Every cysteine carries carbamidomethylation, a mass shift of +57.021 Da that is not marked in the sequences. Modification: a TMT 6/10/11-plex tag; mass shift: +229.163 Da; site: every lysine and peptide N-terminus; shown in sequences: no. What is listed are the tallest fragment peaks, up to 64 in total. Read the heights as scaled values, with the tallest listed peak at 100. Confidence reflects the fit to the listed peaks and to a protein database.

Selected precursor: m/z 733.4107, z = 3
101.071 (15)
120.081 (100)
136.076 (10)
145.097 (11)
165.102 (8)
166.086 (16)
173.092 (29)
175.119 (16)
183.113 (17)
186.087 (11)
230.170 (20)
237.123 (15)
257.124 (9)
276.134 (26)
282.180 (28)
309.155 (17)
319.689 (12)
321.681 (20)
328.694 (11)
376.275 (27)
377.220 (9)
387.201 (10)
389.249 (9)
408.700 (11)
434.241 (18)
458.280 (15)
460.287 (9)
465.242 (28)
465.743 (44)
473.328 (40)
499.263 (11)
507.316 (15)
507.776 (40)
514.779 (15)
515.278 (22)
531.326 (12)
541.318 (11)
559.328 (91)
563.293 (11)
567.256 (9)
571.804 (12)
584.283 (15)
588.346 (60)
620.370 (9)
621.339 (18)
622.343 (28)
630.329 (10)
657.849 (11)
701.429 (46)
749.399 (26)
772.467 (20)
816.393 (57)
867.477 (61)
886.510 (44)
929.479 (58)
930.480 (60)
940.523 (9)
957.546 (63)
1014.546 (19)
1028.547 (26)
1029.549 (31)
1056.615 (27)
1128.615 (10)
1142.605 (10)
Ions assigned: 175.119: y1; 389.249: y3; 460.287: y4; 531.326: y5; 588.346: y6; 701.429: y7; 772.467: y8; 886.510: y9; 957.546: y10; 1056.615: y11; 458.280: b2; 559.328: b3; 867.477: b6; 1014.546: b7; 1142.605: b8; 940.523: y10-NH3; 541.318: b3-H2O; 186.087: internal AN; 257.124: internal ANA; 276.134: internal FQ; 309.155: internal PPN; 584.283: internal PPNFQ; 101.071: Imm-Q; 120.081: Imm-F; 230.170: cleaved tag
Suggested sequence: VETPPNFQVANAIGAALTR (confidence 99%)
Calculated monoisotopic mass: 2197.2058 Da | Intensity explained: 47% | Backbone bonds with an ion: 14 of 18 | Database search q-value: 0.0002 | Protein match: Hydantoinase/oxoprolinase family protein (DQK91_07340, A0A6P1ZMB1) | Location: 439-457 | Observed mass: 2197.210 Da

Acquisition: Species sampled: Oceanidesulfovibrio marinus. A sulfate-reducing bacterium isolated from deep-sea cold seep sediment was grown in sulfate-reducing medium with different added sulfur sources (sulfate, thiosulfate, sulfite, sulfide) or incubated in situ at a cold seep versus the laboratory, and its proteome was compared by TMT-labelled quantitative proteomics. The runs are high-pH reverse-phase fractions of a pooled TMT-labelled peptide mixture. Sample details: run type: fraction series; strain: CS1; material: cells. Protease used: trypsin. Measured on Q Exactive Plus (HCD).